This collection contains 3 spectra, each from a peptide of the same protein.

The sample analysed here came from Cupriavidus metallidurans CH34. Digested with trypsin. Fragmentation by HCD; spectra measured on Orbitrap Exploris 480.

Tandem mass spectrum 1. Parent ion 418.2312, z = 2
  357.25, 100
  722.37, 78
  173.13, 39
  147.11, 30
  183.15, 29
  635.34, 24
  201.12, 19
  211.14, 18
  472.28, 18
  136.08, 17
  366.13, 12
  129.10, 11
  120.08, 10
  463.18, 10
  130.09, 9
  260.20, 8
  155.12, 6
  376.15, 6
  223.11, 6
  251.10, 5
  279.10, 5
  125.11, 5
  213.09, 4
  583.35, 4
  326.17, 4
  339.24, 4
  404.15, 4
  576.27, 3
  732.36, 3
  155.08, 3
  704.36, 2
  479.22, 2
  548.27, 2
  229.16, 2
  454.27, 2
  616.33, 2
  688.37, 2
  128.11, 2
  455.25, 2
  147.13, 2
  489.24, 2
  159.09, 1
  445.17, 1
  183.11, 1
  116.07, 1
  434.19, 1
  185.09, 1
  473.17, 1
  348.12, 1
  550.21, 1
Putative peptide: LSYDPIK [0.99]
Peaks accounted for: {"129.10": "y1-H2O", "130.09": "y1-NH3", "136.08": "immonium Y", "147.11": "y1", "173.13": "a2", "183.11": "b2-H2O", "183.15": "internal PI-CO", "185.09": "internal DP-CO", "201.12": "b2", "211.14": "internal PI", "213.09": "internal DP", "223.11": "internal SY-CO", "251.10": "internal SY", "260.20": "y2", "279.10": "internal YD", "326.17": "internal DPI", "339.24": "y3-H2O", "348.12": "internal SYD-H2O", "357.25": "y3", "366.13": "internal SYD", "376.15": "internal YDP", "454.27": "y4-H2O", "455.25": "y4-NH3", "463.18": "internal SYDP", "472.28": "y4", "479.22": "b4", "548.27": "a5", "576.27": "b5", "635.34": "y5", "704.36": "y6-H2O", "722.37": "y6"}

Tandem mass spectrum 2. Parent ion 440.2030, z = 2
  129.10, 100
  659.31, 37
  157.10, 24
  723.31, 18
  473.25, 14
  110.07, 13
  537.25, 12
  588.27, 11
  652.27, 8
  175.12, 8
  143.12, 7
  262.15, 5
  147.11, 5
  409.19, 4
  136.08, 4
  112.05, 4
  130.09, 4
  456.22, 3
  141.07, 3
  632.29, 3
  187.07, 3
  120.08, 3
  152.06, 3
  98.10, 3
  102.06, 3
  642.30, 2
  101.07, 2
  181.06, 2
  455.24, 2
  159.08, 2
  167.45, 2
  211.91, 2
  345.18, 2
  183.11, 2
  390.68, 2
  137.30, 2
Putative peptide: GVADQM(ox)SR [0.99]
Peaks accounted for: {"101.07": "immonium Q", "129.10": "a2", "157.10": "b2", "159.08": "internal AD-CO", "175.12": "y1", "187.07": "internal AD", "262.15": "y2", "409.19": "y3", "473.25": "y4-CH4SO", "537.25": "y4", "588.27": "y5-CH4SO", "652.27": "y5", "659.31": "y6-CH4SO", "723.31": "y6"}

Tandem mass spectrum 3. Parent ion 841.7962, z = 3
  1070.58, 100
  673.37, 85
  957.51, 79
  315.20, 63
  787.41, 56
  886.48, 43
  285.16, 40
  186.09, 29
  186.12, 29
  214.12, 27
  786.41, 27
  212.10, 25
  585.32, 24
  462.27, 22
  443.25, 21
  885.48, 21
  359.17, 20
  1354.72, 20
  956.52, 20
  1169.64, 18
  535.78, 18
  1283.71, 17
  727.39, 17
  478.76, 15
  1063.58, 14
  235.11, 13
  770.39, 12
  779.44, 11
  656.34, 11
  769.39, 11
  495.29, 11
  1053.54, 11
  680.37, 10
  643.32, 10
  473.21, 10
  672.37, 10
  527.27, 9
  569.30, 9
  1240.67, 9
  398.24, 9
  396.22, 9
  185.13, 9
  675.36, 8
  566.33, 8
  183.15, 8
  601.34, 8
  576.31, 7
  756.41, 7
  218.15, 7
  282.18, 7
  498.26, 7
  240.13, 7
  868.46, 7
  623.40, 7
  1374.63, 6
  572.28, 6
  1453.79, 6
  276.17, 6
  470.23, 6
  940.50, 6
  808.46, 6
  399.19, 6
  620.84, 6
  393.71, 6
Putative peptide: DFKPIANVANVANVIAVNPNFPAK [0.99]
Peaks accounted for: {"185.13": "internal IA", "186.09": "internal AN", "186.12": "internal NV-CO", "212.10": "internal NP", "214.12": "internal NV", "218.15": "y2", "235.11": "a2", "276.17": "internal FK", "282.18": "internal PIA", "285.16": "internal ANV", "315.20": "y3", "359.17": "internal PNF", "393.71": "b7 2+", "396.22": "internal PIAN", "398.24": "internal IANV", "443.25": "b8 2+", "462.27": "y4", "470.23": "b4-H2O", "473.21": "internal NPNF", "478.76": "b9 2+", "495.29": "internal PIANV", "527.27": "b10-NH3 2+", "535.78": "b10 2+", "566.33": "internal PIANVA", "576.31": "y5", "585.32": "b11 2+", "601.34": "b5", "620.84": "b12 2+", "656.34": "y6-NH3", "672.37": "b6", "673.37": "y6", "727.39": "b14 2+", "769.39": "b7-NH3", "770.39": "y7-NH3", "786.41": "b7", "787.41": "y7", "868.46": "b8-NH3", "885.48": "b8", "886.48": "y8", "940.50": "y9-NH3", "956.52": "b9", "957.51": "y9", "1053.54": "b10-NH3", "1240.67": "b12", "1283.71": "y12", "1354.72": "b13", "1453.79": "b14"}

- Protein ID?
  Extra-cytoplasmic Solute Receptor protein (bug, Q1LR19).

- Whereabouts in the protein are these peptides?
  GVADQMSR (51-58), LSYDPIK (109-115), DFKPIANVANVANVIAVNPNFPAK (116-139).

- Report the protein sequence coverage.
  Coverage 12% (39/326 residues).